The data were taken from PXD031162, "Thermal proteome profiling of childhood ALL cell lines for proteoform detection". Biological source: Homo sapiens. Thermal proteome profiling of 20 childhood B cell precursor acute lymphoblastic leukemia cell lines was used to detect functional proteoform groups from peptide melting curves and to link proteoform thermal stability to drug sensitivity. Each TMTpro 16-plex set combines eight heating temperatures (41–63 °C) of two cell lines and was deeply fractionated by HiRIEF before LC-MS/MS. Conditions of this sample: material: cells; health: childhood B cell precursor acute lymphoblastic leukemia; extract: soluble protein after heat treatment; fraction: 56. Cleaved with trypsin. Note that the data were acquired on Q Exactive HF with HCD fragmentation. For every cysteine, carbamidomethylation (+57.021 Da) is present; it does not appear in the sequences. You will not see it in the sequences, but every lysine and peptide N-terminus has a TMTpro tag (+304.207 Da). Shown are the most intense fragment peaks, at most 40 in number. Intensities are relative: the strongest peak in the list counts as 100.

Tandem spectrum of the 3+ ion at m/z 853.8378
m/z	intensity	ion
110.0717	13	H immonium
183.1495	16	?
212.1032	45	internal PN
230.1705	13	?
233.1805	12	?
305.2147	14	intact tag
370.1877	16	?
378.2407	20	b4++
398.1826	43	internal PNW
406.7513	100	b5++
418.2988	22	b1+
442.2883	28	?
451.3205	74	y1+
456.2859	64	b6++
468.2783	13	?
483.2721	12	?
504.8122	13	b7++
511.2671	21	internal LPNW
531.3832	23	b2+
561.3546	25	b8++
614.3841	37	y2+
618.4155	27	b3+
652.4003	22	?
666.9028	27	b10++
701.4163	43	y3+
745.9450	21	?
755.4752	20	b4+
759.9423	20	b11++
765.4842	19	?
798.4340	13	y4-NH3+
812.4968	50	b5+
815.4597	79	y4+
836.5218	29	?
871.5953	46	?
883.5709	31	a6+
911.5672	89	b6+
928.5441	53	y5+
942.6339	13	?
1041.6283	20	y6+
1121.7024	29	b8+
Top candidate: LLSHGVPLPNWLINSYK
Confidence: very strong
Modifications: only the fixed ones
Molecular formula: C109[13C]14H193N25[15N]4O29
Theoretical neutral mass: 2558.4870 Da
Precursor error: +1.8 ppm
Intensity explained: 80%
Bond coverage: 15 of 16
Protein: Nuclear pore complex protein Nup160 (NUP160, Q12769)
Residues: 1314-1330
Neutral mass: 2558.492 Da
Stretches of unproven order: P9-N10